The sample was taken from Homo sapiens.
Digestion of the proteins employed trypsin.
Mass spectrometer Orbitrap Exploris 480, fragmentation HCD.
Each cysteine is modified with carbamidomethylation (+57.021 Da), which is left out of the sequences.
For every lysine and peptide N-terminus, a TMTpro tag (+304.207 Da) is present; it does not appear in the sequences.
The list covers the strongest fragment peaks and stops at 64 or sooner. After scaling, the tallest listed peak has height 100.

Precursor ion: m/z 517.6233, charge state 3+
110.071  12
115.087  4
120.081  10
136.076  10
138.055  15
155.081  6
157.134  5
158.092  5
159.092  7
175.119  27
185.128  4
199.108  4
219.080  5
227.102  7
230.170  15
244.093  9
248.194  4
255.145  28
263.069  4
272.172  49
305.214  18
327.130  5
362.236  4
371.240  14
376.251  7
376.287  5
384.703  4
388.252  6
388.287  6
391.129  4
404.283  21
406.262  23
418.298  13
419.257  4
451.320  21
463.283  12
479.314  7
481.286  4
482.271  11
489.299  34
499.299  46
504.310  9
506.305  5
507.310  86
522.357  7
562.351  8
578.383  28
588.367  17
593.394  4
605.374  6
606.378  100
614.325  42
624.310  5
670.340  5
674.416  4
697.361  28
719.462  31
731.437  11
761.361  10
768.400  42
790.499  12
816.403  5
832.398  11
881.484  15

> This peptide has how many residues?
The peptide has 11 residues.

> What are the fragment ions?
175.119 y(1) +R
272.172 y(2) +P
371.240 y(3) +V
499.299 y(4) +Q
614.325 y(5) +D
761.361 y(6) +M[+15.9949]
832.398 y(7) +A
406.262 b(1) +T
507.310 b(2) +T
606.378 b(3) +V
719.462 b(4) +L
790.499 b(5) +A
158.092 y(1)-NH3
255.145 y(2)-NH3
481.286 y(4)-H2O
482.271 y(4)-NH3
697.361 y(6)-CH4SO
768.400 y(7)-CH4SO
881.484 y(8)-CH4SO
489.299 b(2)-H2O
588.367 b(3)-H2O
479.314 a(2)
578.383 a(3)
157.134 LA-CO internal
185.128 LA internal
219.080 AM[+15.9949] internal
244.093 DQ internal
263.069 M[+15.9949]D internal
391.129 M[+15.9949]DQ internal
305.214 whole tag

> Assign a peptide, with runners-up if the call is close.
TTVLAM[+15.9949]DQVPR (99%)

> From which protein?
NAD(P) transhydrogenase, mitochondrial (NNT, Q13423), residues 172 to 182.